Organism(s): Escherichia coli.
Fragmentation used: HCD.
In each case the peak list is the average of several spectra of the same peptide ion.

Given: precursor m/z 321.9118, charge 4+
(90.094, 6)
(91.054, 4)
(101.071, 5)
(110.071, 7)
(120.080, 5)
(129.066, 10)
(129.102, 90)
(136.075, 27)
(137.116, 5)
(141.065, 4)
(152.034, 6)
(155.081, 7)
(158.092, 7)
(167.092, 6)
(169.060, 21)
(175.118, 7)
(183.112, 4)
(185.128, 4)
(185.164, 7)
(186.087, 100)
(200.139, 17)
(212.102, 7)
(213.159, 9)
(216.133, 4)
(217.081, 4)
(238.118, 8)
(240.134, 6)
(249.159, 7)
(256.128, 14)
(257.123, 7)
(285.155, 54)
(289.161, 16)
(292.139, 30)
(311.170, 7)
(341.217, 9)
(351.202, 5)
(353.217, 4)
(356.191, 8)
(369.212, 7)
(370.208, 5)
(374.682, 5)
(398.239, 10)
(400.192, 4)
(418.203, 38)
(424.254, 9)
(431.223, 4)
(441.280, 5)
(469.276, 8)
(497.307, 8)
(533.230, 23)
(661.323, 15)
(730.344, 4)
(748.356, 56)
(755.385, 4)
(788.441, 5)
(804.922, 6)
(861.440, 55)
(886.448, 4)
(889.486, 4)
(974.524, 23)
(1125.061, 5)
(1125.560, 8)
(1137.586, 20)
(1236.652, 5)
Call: M[Oxidation]YILSKDEGGR (prob. 0.99)
Formula: C54H89N15O19S; Explained intensity: 40%; Backbone bonds with an ion: 9 of 10
Fragment annotation: {"imm. Y": 136.075, "y1-NH3": 158.092, "y1": 175.118, "y10⁴⁺": 285.155, "y3": 289.161, "y7²⁺": 374.682, "y4-H2O": 400.192, "y4": 418.203, "y8²⁺": 431.223, "y5": 533.230, "y6": 661.323, "y7-H2O": 730.344, "y7": 748.356, "y8": 861.440, "y9": 974.524, "y10": 1137.586}